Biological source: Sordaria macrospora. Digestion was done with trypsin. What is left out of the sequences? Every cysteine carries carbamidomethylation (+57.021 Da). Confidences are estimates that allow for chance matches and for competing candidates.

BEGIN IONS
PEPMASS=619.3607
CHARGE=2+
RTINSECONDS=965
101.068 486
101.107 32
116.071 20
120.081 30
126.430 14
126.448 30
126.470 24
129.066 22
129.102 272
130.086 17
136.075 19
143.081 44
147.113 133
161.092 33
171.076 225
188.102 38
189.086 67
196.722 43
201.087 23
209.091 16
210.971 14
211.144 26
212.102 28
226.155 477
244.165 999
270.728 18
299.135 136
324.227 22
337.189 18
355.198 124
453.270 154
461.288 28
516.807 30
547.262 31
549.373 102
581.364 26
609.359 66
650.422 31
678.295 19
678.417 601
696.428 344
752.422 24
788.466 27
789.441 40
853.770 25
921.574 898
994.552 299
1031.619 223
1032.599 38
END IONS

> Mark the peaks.
  244.165 y2
  921.574 y8
  678.417 y6-H2O
  226.155 y2-H2O
  696.428 y6
  994.552 b9
  129.102 y1-H2O
  171.076 b2-H2O
  1031.619 y9-H2O
  453.270 int. PLLE
  299.135 b3-H2O
  147.113 y1
  355.198 y3-H2O
  549.373 int. PKPLL
  189.086 b2
  1032.599 y9-NH3
  161.092 a2
  101.107 immonium K
  516.807 y9-NH3++
  461.288 y8++
  581.364 y5-H2O
  211.144 int. PL
  752.422 b7
  324.227 int. PLL
  130.086 y1-NH3

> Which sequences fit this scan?
STQPKPLLEPK
Estimated probability: 99%

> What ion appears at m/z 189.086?
Identity of m/z 189.086: b2 - the first 2 residues (ST), charge 1+.

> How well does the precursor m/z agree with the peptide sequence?
The deviation from the calculated m/z of 619.3612 is -0.8 ppm.

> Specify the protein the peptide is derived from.
Branched-chain-amino-acid aminotransferase (SMACR_03391, A0A8S8ZV85), residues 49 to 59.